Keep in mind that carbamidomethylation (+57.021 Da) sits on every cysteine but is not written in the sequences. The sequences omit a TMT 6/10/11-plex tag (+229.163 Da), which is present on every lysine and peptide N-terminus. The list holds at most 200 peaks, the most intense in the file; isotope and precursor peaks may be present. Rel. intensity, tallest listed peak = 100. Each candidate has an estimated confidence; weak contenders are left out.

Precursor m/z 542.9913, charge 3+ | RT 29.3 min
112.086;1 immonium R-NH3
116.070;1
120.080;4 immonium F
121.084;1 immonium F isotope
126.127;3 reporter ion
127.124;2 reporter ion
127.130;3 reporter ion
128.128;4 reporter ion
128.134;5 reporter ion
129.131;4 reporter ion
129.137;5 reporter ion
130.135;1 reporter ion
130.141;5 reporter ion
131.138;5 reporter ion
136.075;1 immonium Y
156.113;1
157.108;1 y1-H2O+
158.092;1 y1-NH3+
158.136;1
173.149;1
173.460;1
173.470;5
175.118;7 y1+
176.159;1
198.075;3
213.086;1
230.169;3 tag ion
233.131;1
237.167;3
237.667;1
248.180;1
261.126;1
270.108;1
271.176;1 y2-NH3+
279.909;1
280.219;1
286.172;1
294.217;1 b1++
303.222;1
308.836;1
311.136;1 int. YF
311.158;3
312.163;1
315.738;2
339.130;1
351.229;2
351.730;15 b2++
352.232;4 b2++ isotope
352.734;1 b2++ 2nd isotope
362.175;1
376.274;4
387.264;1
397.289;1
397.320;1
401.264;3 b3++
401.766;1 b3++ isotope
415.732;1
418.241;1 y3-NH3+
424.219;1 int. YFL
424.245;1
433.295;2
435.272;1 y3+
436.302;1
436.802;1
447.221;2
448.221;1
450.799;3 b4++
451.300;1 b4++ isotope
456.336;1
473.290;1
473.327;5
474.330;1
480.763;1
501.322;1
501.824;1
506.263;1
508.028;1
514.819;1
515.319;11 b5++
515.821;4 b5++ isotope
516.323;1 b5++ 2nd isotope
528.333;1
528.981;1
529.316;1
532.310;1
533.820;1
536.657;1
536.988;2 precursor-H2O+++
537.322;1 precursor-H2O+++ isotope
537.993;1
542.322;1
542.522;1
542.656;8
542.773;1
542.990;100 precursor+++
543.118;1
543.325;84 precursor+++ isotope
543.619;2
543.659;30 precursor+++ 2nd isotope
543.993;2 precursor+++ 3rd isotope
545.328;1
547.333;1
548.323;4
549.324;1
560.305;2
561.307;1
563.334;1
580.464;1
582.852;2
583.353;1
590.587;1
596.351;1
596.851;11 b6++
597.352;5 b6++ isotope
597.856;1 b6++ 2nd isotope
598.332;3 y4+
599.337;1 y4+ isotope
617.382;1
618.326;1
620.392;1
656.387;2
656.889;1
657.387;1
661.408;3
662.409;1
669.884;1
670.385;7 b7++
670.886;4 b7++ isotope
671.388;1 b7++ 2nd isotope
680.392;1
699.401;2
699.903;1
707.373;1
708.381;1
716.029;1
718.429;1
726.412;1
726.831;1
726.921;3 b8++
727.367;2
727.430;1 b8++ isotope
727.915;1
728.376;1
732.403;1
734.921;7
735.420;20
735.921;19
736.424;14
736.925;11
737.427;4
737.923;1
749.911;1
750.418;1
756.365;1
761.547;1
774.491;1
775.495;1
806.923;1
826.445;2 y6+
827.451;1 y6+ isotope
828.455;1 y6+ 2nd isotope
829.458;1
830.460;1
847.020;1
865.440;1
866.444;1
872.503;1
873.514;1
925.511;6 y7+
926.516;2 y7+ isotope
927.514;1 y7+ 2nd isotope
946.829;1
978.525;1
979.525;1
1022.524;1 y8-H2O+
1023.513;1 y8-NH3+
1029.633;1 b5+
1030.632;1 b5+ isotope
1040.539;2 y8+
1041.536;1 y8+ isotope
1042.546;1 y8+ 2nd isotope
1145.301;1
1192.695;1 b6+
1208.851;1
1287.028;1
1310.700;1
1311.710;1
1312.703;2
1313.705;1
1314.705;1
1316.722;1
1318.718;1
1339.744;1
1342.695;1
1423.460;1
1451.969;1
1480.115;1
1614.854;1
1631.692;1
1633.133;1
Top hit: KDVVEYFLR
Confidence: 0.99
Modified residues: only the fixed ones
Precursor mass error: -1.6 ppm
Bond coverage: 8 of 8
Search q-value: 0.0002
Protein: Ankyrin-repeat containing protein (CTHT_0027760, G0S782)
Taxon: Chaetomium thermophilum
Neutral mass: 1625.952 Da

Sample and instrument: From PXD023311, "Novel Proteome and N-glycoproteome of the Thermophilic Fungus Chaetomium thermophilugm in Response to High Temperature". Organism(s): Thermochaetoides thermophila. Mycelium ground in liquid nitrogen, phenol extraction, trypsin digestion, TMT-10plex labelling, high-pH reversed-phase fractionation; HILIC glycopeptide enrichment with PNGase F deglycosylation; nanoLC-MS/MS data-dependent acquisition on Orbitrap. The sample: strain: CGMCC 3.17990; material: mycelium; medium: CCM medium; time: 3 days growth; temperature: 30, 50 and 55 °C mixed in one TMT set; fraction: 3. The digest was prepared with trypsin. Fragmentation was carried out by HCD, with Q Exactive Plus as the instrument.